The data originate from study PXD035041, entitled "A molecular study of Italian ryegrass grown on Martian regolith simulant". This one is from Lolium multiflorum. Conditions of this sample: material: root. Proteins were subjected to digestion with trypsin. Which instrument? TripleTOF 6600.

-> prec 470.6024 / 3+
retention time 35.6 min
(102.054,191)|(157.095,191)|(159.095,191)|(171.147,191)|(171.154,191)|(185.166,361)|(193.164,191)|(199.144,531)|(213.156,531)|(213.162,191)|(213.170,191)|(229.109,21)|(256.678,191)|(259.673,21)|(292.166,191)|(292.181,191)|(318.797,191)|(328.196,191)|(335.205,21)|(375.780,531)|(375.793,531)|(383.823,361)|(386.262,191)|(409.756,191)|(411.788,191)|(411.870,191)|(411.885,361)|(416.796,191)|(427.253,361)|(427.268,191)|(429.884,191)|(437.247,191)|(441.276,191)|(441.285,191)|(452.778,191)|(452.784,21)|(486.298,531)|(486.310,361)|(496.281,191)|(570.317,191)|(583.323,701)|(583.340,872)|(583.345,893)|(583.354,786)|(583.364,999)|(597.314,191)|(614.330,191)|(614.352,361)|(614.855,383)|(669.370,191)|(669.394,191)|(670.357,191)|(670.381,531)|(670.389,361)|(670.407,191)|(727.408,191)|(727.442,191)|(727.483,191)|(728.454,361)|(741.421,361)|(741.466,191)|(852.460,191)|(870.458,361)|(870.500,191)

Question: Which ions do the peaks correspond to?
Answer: 102.054 (imm. E) | 171.147 (a2) | 199.144 (b2) | 292.181 (y5²⁺) | 328.196 (b3) | 427.253 (b4) | 437.247 (int(PPEI)) | 441.276 (int(VEVI)) | 486.298 (y4) | 583.345 (y5) | 597.314 (y11-H2O²⁺) | 669.370 (b6) | 670.381 (y6) | 741.421 (y7) | 852.460 (y8-H2O) | 870.458 (y8)

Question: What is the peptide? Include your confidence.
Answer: VVEVIEASPPEIK (very strong)

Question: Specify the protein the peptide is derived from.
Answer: Salt stress root protein RS1 (QYE76_051595, A0AAD8SS65), residues 53 to 65.